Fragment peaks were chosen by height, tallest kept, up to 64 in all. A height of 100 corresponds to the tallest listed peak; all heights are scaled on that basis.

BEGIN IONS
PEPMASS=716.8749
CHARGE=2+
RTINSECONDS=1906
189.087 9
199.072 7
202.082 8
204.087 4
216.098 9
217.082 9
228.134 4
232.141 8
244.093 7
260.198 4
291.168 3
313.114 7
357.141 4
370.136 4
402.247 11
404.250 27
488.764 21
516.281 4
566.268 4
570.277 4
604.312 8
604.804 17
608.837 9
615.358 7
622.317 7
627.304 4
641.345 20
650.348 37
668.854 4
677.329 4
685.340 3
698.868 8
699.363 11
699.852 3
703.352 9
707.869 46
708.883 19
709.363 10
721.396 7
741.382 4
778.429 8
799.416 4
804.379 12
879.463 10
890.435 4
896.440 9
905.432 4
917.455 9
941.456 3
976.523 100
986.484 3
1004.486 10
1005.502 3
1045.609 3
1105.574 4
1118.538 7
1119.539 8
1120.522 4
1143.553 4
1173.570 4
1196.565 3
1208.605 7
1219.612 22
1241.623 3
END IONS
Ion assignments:
  260.20 y2 +IK
  404.25 y4 +GS
  622.32 y5 +W[Dioxidation]
  721.40 y6 +V
  1045.61 y9 +PVK
  608.84 y11 2+ +NG
  217.08 b2 +ES
  1173.57 b11
  604.31 y5-H2O
  199.07 b2-H2O
  313.11 b3-H2O
  370.14 b4-H2O
  566.27 b6-H2O
  189.09 a2
  707.87 precursor-H2O 2+
Suggested sequence: ESNGPVKVW[Dioxidation]GSIK (prob. 90%)
Chemical formula: C63H101N17O21; Precursor error: -0.4 ppm; Matched intensity: 24%; Backbone bonds with an ion: 6 of 12; Species: Homo sapiens; Neutral mass: 1431.735 Da; Residues the ladder does not order: E1-S2, N3-G4, P5-K7, G10-S11, I12-K13

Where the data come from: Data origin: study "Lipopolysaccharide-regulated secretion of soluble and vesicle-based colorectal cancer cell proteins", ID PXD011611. Sample species: Homo sapiens. Digested with trypsin. Setup: Q Exactive, HCD.